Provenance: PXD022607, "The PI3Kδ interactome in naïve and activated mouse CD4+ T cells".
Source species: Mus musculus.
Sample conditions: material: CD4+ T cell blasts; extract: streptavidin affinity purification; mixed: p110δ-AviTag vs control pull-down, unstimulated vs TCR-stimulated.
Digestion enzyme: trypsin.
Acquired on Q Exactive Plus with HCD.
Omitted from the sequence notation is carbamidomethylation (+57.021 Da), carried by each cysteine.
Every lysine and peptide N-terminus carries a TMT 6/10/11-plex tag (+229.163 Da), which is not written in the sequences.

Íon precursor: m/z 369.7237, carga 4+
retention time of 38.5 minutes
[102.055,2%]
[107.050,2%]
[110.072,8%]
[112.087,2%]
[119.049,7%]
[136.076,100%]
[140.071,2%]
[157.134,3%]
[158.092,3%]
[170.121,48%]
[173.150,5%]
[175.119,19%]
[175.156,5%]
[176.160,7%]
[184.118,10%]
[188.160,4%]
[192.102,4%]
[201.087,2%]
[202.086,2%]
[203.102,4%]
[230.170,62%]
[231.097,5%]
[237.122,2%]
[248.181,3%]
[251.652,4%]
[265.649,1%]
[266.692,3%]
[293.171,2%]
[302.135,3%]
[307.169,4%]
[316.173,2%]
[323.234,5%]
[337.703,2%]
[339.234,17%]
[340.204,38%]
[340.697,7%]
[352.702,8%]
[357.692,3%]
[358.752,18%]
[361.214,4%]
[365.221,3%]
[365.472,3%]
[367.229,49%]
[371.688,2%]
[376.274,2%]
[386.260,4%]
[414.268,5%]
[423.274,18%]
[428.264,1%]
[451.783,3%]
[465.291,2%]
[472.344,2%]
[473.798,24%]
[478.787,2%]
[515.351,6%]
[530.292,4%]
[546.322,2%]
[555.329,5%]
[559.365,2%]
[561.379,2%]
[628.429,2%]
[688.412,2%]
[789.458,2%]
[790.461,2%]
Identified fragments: y1 +R 175.119; y2(2+) +K 266.692; y3(2+) +I 323.234; y4(2+) +A 358.752; y5(2+) +E 423.274; y6(2+) +T 473.798; y7(2+) +Y 555.329; b1 +H 367.229; b1(2+) 184.118; b2 +Y 530.292; b2(2+) 265.649; b3(2+) +T 316.173; y1-NH3 158.092; y2-NH3 515.351; y3-NH3 628.429; y5-H2O(2+) 414.268; y7-H2O(2+) 546.322; b3-H2O(2+) 307.169; b4-H2O(2+) 371.688; a1 339.234; parent-H2O(4+) 365.221; internal EA 201.087; internal TE-CO 203.102; internal TE 231.097; internal TEA 302.135; Imm-E 102.055; Imm-H 110.072; Imm-R-NH3 112.087; Imm-Y 136.076; cleaved tag 230.170; parent-H2O(4+)+i 365.472
Leading candidate: HYTEAIKR
Match confidence: 99%
Modifications: only the fixed ones | Formula: C61[13C]8H112N16[15N]2O17 | Precursor mass error: -0.3 ppm | Explained intensity: 68% | Bonds covered: 7 of 7 | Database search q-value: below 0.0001 | Organism: Mus musculus | Observed mass: 1474.866 Da